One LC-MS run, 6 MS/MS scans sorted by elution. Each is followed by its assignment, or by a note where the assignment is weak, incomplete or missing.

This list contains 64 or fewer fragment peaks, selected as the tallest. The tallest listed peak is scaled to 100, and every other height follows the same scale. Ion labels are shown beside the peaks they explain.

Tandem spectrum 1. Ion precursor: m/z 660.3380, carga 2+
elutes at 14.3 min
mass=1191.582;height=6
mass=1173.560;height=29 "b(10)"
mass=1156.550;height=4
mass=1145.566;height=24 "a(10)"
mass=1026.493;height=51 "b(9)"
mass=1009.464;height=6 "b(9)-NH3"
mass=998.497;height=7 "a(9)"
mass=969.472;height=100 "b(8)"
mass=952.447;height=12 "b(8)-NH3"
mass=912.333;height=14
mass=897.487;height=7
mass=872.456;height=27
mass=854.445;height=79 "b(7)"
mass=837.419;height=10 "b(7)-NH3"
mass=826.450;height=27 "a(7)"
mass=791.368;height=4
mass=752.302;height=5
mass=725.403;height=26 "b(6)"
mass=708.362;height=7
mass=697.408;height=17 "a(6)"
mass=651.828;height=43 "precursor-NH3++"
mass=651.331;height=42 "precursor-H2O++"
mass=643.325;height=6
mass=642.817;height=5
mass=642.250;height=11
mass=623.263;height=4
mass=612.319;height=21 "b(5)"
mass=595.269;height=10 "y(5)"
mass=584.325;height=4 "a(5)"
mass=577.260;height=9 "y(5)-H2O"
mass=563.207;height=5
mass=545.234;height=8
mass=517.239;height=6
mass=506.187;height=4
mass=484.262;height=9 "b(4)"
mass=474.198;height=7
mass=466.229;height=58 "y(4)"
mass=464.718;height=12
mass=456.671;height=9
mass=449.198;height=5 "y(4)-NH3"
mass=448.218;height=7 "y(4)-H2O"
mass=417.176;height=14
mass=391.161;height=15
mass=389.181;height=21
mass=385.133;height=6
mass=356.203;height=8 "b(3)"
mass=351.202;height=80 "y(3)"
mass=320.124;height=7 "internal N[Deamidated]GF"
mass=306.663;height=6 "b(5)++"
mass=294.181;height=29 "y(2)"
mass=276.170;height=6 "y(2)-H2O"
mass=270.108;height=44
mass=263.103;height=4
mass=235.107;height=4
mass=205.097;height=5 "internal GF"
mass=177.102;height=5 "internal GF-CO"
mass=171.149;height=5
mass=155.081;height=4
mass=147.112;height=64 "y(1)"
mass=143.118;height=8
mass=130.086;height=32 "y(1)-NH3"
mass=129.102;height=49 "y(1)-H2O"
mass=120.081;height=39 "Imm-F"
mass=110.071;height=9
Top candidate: RAQQQLEN[Deamidated]GFK (prob. 99%)
Modifications: deamidation on N8; Bonds covered: 8 of 10; Residues whose order the peaks leave open: R1-Q3

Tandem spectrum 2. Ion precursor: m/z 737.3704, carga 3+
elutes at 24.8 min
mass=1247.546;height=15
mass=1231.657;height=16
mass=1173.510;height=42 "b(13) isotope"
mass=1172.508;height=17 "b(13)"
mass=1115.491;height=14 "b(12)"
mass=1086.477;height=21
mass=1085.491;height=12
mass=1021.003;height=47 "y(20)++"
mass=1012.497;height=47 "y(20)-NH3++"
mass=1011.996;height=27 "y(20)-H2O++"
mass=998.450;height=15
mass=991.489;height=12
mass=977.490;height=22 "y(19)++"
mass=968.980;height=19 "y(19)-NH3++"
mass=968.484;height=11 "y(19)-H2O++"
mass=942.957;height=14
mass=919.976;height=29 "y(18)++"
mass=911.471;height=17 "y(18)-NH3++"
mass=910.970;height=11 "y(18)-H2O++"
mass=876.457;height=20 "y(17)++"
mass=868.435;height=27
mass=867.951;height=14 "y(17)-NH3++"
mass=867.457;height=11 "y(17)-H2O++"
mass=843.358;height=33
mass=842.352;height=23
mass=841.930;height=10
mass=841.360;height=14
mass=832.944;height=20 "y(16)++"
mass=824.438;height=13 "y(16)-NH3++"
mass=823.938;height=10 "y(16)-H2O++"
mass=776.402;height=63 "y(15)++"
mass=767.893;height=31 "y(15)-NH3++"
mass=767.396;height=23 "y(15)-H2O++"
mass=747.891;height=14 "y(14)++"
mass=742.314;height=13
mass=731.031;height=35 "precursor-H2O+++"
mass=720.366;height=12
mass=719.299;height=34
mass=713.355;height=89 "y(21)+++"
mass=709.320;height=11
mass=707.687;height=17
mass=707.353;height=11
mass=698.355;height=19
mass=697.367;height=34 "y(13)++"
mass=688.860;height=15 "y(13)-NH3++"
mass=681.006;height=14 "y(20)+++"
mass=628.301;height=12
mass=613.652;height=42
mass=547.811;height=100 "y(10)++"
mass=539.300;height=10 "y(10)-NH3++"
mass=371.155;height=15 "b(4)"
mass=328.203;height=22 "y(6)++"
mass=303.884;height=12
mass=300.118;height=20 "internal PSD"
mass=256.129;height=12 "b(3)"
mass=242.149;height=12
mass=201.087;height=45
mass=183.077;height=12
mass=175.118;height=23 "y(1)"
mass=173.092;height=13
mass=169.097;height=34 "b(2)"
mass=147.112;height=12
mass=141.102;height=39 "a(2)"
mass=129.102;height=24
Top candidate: APSDSSLGTPSDGRPELRGPGR selected as M+1 (prob. 99%)
Modifications: none; Bonds covered: 13 of 21; Residues whose order the peaks leave open: P10-D12, R14-E16, L17-G21

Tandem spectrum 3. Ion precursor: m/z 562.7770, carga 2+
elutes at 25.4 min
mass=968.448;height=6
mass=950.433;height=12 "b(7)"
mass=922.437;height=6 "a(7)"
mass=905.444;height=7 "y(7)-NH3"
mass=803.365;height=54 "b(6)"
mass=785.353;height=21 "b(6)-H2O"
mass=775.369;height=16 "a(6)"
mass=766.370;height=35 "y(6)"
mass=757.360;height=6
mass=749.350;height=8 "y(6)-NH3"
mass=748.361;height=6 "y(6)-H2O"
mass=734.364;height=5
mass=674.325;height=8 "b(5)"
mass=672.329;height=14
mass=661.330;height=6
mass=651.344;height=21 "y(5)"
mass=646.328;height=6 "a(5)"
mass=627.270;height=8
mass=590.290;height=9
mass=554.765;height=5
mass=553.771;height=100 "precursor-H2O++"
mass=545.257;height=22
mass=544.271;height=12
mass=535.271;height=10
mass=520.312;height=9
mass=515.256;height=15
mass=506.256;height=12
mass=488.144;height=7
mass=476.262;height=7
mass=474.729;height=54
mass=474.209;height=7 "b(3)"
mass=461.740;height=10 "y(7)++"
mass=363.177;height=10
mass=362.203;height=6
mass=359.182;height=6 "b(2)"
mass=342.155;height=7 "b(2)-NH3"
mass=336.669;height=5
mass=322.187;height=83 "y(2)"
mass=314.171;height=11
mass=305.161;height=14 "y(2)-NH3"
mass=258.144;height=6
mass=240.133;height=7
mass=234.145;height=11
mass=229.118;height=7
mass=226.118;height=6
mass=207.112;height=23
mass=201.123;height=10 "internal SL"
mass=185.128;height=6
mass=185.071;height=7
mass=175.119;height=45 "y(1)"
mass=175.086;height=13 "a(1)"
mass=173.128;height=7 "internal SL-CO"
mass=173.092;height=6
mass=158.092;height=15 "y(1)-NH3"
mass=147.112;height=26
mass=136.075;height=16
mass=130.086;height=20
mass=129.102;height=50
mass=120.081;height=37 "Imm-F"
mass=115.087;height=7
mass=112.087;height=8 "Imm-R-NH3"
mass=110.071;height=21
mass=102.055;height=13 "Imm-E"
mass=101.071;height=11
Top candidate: W[Oxidation]RDSLEFR (prob. 90%)
Modifications: oxidation on W1; Bonds covered: 6 of 7; Residues whose order the peaks leave open: S4-L5

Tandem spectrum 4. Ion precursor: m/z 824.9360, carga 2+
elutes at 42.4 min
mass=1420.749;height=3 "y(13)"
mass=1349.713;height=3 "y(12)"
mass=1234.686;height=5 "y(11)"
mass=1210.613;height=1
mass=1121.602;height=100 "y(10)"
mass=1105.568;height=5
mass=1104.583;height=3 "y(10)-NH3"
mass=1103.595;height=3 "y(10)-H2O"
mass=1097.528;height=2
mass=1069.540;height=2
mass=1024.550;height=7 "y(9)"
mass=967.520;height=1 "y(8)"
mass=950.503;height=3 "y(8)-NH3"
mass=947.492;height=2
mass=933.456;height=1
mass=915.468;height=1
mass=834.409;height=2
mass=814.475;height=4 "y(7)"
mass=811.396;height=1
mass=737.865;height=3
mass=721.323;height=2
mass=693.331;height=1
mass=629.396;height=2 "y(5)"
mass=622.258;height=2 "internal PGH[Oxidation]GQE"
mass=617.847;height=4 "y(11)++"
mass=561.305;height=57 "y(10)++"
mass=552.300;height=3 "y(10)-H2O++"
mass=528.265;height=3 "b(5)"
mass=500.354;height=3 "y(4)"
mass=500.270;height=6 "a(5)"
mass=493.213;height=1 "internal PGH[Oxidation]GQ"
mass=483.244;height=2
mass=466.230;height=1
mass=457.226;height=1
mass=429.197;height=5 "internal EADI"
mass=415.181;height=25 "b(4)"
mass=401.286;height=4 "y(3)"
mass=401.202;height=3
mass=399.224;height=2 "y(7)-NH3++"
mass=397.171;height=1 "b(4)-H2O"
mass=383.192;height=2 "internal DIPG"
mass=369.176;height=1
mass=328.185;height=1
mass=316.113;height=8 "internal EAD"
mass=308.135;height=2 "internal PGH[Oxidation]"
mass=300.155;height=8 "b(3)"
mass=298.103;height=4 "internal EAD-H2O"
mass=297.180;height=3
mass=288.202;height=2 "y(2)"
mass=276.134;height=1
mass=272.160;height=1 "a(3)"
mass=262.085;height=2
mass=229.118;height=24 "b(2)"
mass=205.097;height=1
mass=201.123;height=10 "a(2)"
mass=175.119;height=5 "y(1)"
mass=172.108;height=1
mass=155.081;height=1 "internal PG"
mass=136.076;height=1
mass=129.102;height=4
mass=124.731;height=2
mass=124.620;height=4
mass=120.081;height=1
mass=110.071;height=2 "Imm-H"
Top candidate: VEADIPGH[Oxidation]GQEVLIR (prob. 85%)
Modifications: oxidation on H8; Bonds covered: 12 of 14; Residues whose order the peaks leave open: V1-E2, G9-Q10

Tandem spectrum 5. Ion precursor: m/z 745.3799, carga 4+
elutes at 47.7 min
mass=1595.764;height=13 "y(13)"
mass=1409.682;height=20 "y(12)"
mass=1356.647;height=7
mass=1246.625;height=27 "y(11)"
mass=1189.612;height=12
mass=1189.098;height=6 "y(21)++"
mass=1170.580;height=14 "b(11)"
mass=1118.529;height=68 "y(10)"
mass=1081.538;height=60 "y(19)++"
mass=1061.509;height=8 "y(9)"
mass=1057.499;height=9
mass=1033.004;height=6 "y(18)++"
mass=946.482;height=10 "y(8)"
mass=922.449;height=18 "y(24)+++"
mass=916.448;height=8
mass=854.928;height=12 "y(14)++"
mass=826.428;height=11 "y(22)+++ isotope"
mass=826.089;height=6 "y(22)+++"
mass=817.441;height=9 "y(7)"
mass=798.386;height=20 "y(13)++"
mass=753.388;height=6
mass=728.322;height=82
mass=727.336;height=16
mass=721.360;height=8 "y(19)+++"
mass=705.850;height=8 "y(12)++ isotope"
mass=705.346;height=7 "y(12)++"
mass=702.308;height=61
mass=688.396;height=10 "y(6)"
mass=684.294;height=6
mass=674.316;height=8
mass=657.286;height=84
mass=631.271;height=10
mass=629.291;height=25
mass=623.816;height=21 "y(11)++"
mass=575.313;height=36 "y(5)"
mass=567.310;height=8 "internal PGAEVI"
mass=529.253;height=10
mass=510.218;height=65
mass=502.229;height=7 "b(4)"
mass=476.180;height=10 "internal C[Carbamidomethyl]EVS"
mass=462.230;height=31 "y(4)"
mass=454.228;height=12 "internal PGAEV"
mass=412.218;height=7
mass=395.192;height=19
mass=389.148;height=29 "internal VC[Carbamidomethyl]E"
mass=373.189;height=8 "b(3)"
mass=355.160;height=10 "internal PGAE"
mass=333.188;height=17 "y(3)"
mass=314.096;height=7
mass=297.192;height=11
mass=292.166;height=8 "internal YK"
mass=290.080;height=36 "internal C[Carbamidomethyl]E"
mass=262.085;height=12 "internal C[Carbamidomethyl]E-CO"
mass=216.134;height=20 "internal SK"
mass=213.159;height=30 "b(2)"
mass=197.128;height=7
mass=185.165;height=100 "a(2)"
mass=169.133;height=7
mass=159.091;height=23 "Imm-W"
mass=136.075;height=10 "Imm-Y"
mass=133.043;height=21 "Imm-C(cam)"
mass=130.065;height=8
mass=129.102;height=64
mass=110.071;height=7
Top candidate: LVC[Carbamidomethyl]EVSKPGAEVIWYKGDEEIIETGR selected as M+1 (prob. 99%)
Modifications: carbamidomethylation on C3; Bonds covered: 19 of 25; Residues whose order the peaks leave open: L1-V2, S6-K7, G9-E11, T24-R26

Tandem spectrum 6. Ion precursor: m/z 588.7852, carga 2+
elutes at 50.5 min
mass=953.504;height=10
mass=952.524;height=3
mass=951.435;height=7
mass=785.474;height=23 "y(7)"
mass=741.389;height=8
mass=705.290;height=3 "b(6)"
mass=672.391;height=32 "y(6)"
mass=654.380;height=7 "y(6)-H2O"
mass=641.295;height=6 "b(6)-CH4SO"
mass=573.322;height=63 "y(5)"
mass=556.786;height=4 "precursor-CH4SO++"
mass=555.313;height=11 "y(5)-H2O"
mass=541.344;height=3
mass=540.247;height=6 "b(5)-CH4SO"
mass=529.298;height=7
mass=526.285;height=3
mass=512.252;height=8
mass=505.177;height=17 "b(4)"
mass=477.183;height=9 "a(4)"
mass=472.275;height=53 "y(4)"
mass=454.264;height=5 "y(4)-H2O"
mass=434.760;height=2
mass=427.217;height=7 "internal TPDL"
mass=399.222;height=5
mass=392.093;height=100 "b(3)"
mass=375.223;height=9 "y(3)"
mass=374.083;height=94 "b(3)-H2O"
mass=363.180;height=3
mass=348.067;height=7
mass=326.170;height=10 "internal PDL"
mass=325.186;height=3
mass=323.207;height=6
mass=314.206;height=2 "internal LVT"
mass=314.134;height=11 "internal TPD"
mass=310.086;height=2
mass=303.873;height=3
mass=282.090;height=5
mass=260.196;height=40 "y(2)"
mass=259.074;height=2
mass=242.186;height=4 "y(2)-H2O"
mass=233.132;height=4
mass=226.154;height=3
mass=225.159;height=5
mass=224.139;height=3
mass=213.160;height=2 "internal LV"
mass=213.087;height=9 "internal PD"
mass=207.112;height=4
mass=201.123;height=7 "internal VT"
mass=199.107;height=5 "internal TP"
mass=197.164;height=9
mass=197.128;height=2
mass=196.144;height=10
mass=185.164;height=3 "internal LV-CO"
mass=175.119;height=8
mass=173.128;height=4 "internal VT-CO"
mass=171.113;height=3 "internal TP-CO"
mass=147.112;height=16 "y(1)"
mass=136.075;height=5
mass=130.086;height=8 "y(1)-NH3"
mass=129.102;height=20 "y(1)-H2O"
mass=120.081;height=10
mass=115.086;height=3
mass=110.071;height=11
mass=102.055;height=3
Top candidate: C[Pyro-carbamidomethyl]TM[Oxidation]LVTPDLK (prob. 75%)

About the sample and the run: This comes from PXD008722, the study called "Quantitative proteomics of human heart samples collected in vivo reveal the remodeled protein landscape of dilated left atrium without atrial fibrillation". This one is from Homo sapiens. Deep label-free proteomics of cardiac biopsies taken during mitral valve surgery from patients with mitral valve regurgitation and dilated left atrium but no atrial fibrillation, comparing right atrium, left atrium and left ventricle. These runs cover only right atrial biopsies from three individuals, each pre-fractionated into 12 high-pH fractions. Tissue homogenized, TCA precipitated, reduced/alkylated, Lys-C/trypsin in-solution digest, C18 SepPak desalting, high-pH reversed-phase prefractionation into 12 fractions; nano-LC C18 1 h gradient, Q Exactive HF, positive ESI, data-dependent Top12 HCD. Conditions of this sample: material: right atrium biopsy; clinical group: mitral valve regurgitation; fraction: 2. Proteins were proteolysed with trypsin. Peptides were fragmented with HCD.